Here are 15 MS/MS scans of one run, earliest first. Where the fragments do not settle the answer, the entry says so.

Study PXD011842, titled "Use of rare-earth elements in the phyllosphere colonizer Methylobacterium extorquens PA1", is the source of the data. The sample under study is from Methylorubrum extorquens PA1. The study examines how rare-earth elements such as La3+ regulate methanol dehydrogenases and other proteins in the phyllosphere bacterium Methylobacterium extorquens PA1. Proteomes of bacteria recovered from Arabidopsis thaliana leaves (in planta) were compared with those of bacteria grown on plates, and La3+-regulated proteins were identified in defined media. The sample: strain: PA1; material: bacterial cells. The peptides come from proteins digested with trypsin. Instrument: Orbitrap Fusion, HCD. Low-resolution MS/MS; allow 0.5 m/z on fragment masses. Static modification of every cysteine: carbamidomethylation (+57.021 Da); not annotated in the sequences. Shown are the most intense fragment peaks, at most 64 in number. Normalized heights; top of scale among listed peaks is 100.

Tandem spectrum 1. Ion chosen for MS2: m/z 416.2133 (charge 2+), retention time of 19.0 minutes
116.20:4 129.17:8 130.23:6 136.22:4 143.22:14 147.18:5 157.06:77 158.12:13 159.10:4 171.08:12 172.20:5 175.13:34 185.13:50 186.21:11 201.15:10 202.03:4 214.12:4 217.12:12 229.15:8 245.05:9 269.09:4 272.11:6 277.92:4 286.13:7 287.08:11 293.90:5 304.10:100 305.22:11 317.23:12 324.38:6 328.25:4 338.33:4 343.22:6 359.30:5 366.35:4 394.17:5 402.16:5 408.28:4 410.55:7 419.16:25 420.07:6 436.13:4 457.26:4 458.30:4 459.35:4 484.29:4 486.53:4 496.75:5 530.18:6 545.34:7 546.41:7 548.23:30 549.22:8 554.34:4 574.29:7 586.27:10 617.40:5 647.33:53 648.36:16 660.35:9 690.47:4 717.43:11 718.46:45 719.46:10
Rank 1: LAVEDER
Confidence: very likely
Cleavages seen: 6 of 6
Fragment matches:
157.06  a2 or y1-H2O
175.13  y1
185.13  b2
286.13  y2-H2O
287.08  y2-NH3
304.10  y2
402.16  y3-NH3
419.16  y3
420.07  y3 M+1
530.18  y4-H2O
548.23  y4
549.22  y4 M+1
647.33  y5
648.36  y5 M+1
718.46  y6
719.46  y6 M+1

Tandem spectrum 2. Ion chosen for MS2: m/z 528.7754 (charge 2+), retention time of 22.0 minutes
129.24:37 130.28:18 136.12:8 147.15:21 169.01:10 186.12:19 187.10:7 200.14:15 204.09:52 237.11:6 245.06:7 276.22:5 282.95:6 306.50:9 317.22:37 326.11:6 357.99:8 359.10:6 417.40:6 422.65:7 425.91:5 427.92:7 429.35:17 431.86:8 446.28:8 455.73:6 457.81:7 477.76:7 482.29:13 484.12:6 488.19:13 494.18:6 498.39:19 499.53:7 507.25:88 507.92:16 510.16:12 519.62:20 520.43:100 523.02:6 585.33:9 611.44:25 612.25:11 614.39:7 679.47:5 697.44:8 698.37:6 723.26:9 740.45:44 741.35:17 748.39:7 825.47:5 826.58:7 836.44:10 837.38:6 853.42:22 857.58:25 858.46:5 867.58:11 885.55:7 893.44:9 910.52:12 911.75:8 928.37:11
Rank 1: unknown

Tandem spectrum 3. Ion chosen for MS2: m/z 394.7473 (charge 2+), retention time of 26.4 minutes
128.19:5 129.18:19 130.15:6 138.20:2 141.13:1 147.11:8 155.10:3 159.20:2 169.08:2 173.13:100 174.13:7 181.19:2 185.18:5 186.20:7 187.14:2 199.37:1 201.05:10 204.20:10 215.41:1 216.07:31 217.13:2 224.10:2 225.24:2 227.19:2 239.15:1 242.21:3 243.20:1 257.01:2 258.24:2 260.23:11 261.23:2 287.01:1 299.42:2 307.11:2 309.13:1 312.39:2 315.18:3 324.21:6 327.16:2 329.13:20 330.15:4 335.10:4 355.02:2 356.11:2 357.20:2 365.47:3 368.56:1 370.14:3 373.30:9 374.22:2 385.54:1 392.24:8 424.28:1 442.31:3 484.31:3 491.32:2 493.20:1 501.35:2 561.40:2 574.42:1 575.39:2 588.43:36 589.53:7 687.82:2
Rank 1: TVSQILK
Confidence: very likely
Cleavages seen: 4 of 6
Fragment matches:
129.18  y1-H2O
147.11  y1
173.13  a2
201.05  b2
242.21  y2-H2O
260.23  y2
373.30  y3
374.22  y3 M+1
484.31  y4-NH3
588.43  y5
589.53  y5 M+1

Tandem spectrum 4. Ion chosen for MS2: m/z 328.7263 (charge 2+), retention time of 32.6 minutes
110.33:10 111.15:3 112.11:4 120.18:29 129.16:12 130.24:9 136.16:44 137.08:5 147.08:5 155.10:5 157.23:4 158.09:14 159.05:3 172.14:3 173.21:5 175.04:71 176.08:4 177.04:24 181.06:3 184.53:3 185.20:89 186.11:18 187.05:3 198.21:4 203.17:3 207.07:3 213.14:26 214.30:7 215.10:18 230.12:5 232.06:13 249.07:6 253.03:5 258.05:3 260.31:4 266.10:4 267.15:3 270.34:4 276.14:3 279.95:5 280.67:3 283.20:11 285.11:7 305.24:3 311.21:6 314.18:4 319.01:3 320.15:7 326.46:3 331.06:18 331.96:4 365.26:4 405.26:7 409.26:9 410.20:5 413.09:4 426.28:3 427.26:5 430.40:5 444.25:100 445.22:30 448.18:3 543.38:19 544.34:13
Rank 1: unidentified

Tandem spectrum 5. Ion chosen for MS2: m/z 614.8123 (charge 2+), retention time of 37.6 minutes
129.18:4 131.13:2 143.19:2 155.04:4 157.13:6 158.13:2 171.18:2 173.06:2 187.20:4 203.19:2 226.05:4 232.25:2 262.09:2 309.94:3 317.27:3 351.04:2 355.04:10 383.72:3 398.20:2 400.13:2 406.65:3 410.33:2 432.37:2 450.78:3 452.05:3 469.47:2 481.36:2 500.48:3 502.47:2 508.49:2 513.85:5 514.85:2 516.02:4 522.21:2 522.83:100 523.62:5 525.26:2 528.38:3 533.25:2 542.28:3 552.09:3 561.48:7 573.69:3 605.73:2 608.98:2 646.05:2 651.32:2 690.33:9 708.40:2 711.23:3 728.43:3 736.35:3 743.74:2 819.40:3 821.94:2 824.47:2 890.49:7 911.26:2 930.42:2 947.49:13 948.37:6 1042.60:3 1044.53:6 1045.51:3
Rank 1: ALPGAEEGELSR
Confidence: near certain
Cleavages seen: 6 of 11
Fragment matches:
262.09  y2
522.83  y10^2
690.33  y6
819.40  y7
890.49  y8
930.42  y9-NH3
947.49  y9
948.37  y9 M+1
1044.53  y10
1045.51  y10 M+1

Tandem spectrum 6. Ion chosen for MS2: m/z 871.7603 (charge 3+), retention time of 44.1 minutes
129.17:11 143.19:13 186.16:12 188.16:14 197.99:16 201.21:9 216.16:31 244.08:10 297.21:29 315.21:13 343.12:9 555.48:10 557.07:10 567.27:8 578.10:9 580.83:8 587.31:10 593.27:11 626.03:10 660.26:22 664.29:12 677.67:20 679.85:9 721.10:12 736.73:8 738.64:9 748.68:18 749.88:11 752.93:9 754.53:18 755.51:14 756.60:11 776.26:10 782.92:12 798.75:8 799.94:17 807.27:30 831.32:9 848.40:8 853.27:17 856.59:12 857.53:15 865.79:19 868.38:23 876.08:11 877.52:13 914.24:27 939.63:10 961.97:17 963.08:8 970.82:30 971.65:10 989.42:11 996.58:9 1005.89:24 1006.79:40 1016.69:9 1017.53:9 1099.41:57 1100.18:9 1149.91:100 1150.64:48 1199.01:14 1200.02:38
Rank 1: WSPPASAPGWRCWRSASASSRPR
Confidence: long shot
Fragment matches:
343.12  a3
677.67  b12^2
748.68  y20^3
831.32  y8
848.40  b14^2
865.79  precursor-H2O^3
961.97  b17-H2O^2
970.82  b17^2
1006.79  b18^2

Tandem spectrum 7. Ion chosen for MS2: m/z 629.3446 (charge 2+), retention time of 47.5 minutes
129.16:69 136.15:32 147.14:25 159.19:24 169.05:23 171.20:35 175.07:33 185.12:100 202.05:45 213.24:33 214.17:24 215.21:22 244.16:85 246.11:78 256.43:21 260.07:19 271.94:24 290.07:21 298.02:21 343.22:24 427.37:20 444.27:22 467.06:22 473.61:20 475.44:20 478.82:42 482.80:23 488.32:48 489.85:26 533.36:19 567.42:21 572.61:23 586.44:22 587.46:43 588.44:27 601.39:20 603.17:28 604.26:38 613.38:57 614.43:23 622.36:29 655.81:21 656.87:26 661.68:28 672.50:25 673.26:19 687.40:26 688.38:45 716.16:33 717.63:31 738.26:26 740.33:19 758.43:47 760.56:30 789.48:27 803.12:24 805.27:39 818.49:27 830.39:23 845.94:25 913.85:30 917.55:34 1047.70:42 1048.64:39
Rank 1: unidentified

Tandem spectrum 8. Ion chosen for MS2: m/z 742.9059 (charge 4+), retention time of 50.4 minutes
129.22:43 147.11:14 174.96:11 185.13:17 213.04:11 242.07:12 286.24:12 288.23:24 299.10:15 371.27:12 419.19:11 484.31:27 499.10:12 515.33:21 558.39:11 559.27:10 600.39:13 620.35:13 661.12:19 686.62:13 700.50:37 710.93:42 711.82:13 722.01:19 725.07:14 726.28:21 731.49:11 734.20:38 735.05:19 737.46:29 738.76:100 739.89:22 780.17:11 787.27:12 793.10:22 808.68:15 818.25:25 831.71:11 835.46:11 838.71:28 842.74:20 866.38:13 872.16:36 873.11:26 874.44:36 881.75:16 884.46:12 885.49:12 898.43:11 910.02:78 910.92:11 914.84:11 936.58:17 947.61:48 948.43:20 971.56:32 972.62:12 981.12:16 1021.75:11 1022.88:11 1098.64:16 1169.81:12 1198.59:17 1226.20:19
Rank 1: unknown

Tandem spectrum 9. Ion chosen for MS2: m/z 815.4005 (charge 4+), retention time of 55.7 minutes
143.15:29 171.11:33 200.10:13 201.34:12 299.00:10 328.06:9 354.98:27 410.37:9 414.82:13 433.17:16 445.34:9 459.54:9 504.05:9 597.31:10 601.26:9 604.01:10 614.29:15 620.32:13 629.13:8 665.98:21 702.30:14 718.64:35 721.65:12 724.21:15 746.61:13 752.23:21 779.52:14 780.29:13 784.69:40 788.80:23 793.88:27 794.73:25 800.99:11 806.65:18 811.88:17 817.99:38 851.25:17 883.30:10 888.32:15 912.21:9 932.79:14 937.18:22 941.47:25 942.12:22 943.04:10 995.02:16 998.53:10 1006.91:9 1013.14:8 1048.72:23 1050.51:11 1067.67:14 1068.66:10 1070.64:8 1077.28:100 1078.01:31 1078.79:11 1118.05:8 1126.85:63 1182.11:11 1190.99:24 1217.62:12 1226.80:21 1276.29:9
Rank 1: no reliable match

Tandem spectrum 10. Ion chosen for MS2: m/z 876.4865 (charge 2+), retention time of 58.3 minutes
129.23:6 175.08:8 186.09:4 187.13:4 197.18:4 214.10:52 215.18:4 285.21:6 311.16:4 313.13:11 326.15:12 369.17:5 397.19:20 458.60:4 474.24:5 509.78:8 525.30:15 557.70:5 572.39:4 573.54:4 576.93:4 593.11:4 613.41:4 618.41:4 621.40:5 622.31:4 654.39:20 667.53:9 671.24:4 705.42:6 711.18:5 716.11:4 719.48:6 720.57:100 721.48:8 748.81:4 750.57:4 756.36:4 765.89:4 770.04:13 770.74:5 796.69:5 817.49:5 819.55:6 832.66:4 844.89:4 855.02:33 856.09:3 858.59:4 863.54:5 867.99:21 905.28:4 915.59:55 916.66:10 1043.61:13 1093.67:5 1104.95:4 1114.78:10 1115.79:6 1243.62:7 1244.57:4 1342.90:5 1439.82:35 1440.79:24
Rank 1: unassigned

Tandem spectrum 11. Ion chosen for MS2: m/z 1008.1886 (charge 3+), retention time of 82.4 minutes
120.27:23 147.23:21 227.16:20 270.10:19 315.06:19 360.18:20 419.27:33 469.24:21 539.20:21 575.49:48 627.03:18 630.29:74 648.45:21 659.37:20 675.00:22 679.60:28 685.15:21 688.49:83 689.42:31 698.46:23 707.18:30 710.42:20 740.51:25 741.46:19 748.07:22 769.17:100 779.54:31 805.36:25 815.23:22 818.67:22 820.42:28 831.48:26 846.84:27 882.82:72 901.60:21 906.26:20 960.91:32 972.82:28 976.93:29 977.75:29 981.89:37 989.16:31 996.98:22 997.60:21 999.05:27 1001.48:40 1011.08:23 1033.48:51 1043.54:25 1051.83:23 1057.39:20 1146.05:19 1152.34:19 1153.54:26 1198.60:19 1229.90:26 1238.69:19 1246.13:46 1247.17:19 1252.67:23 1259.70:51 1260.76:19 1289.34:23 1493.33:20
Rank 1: no reliable match

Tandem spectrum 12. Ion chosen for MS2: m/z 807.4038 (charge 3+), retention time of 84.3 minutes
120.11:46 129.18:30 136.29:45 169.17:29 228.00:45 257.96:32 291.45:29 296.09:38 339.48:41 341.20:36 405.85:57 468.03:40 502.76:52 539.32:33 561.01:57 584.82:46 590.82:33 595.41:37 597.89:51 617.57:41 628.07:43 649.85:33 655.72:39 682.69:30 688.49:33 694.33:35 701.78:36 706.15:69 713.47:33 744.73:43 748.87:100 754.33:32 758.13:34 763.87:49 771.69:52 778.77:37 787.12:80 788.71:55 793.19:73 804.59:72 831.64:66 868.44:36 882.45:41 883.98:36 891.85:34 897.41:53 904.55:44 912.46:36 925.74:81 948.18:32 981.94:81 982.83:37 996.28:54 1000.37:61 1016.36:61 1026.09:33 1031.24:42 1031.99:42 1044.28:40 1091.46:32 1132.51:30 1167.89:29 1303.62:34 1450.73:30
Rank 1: none found

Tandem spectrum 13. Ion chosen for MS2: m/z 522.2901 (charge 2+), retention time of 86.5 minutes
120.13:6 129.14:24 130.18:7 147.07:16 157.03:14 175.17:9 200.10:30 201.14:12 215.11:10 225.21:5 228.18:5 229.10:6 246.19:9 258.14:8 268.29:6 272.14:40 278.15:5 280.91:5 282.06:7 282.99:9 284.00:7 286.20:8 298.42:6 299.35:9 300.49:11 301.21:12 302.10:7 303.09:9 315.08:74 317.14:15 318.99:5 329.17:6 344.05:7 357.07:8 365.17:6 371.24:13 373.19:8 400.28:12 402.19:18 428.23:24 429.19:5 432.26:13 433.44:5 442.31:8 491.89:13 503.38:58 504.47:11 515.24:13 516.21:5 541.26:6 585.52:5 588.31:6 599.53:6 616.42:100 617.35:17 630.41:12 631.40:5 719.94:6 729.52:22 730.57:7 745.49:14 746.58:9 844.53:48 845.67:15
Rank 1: AALDSASLPAK
Confidence: likely
Fragment matches:
129.14  y1-H2O
147.07  y1
200.10  y2-H2O
228.18  a3
258.14  y5^2
315.08  y3
371.24  b4
428.23  y4
429.19  y4 M+1
515.24  y5
516.21  y5 M+1
588.31  a7
616.42  b7
617.35  b7 M+1
729.52  b8
730.57  b8 M+1

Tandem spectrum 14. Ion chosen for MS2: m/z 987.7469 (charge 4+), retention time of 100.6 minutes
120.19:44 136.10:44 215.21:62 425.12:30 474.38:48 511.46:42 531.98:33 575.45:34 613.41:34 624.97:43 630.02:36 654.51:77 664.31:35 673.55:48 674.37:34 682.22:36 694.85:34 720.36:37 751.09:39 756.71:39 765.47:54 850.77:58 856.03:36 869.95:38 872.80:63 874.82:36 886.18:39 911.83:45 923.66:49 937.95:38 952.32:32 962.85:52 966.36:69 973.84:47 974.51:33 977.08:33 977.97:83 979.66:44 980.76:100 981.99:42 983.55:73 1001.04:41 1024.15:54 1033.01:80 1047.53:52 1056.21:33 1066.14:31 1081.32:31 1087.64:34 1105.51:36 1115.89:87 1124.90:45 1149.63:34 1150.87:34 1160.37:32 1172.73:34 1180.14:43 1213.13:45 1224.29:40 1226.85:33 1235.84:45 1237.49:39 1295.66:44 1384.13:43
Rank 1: unassigned

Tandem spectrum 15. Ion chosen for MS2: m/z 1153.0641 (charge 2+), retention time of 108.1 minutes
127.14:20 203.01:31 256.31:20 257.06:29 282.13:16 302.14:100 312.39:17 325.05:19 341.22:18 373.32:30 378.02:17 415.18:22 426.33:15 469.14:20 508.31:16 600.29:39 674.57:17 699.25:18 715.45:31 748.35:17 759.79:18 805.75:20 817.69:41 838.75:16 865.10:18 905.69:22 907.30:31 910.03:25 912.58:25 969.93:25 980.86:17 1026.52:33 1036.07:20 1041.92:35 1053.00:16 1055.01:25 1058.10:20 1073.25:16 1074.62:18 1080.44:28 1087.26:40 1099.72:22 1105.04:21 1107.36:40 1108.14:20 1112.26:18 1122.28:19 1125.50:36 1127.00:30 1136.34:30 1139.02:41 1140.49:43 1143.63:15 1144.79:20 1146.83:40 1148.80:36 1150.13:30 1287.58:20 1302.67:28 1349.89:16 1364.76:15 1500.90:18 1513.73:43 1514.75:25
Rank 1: AMVVYDLPLNEVVFDFYDR
Confidence: toss-up
Fragment matches:
203.01  b2
302.14  b3
600.29  y4
715.45  y5
748.35  y12-H2O^2
1513.73  y12
1514.75  y12 M+1